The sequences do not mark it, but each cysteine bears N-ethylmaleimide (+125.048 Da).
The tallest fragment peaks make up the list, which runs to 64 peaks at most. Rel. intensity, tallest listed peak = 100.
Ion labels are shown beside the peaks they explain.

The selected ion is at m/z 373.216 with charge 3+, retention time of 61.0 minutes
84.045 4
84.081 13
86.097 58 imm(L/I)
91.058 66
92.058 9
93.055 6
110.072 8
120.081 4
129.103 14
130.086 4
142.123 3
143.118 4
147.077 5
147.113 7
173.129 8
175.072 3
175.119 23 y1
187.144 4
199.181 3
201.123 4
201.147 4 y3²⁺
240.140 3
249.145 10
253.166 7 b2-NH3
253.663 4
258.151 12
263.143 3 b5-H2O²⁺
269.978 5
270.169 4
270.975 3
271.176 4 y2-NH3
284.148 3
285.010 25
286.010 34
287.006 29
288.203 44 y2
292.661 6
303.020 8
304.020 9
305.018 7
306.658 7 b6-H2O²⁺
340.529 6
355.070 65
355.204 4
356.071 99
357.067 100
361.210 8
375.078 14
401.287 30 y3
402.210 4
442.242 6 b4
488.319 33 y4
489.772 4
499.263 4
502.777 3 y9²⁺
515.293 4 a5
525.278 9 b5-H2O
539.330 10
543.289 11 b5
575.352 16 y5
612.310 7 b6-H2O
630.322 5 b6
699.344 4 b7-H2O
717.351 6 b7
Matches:
1) IRDGTSSLLR (0.99)
PTMs: none
Molecular formula: C46H84N16O16
Calculated mass: 1116.6251 Da
Bonds covered: 7 of 9
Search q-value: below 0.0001
Taxon: Drosophila melanogaster
Measured neutral mass: 1116.626 Da

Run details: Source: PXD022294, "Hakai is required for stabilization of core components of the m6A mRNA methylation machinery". The sample material stems from Drosophila melanogaster. The sample: strain: S2R+; material: cells; genotype: control knockdown (lacZ dsRNA). The peptides result from digestion with trypsin. Spectra from Q Exactive Plus, fragmentation method HCD.